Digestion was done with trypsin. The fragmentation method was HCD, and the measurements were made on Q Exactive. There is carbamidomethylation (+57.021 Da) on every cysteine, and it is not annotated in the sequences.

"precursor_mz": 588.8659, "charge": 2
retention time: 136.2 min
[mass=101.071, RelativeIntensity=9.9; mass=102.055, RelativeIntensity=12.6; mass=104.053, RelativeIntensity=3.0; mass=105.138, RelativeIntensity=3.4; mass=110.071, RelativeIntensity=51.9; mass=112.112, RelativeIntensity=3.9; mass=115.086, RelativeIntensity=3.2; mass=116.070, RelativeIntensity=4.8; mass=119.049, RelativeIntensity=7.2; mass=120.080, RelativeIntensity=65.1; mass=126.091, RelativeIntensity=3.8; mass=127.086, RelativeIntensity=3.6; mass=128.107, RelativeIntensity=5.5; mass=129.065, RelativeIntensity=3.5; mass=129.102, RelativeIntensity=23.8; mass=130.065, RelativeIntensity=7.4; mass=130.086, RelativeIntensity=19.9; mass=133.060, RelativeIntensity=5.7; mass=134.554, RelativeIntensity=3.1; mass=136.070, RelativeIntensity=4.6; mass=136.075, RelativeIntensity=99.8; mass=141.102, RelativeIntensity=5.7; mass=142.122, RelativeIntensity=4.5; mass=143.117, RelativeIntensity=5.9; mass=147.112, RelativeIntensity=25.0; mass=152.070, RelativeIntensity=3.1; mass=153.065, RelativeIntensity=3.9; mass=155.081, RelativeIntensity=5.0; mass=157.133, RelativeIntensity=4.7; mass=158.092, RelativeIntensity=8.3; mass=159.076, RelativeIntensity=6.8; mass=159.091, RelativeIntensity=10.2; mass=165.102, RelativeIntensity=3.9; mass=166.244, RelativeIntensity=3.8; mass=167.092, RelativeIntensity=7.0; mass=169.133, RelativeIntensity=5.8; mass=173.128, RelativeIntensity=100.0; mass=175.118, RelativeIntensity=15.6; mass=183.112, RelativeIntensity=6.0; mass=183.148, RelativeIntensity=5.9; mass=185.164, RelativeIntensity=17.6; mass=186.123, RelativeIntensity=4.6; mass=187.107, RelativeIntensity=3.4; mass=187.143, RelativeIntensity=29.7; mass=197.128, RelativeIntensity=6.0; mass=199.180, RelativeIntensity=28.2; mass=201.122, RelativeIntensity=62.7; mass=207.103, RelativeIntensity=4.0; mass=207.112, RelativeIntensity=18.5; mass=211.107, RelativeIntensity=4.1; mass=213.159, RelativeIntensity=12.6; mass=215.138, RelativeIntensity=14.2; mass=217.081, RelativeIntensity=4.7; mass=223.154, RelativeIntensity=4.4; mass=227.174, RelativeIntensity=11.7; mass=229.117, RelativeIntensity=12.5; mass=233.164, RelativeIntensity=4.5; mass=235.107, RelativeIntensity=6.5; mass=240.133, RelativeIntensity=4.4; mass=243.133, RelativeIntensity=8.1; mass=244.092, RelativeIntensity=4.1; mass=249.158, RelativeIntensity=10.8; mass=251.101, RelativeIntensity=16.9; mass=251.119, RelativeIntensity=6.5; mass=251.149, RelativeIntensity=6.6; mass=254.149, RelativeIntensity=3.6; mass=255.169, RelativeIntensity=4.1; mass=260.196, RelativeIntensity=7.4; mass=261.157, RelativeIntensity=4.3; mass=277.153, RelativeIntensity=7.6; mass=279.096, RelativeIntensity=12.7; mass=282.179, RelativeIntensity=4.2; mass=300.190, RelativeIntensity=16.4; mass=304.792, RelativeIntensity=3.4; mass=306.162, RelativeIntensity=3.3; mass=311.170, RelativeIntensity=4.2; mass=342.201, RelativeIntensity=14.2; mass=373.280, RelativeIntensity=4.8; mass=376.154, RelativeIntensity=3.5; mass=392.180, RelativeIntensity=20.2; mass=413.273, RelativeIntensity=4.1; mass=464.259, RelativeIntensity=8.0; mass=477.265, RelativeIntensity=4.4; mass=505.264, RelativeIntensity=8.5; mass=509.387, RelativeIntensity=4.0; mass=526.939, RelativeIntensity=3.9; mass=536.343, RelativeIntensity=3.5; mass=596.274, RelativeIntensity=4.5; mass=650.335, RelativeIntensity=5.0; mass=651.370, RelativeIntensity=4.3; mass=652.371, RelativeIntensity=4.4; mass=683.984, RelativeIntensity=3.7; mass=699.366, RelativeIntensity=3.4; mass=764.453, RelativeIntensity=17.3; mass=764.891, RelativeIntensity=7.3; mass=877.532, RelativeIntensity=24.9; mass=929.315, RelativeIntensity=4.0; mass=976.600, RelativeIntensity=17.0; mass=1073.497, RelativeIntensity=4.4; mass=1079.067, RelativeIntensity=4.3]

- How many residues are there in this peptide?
  Residues: 10.

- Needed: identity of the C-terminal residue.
  Lysine, symbol K.

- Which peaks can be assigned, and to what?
  y1-H2O+ = 129.102; y1-NH3+ = 130.086; imm(Y) = 136.075; y1+ = 147.112; a2+ = 173.128; b2-H2O+ = 183.112; b2+ = 201.122; y2+ = 260.196; b3-H2O+ = 282.179; b3+ = 300.190; int LLD = 342.201; y3+ = 373.280; int LDY = 392.180; b4+ = 413.273; int LLDY = 505.264; y4+ = 536.343; y5+ = 651.370; y6+ = 764.453; y7+ = 877.532; y8+ = 976.600

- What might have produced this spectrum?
  SLVLLDYLIK, high, 99%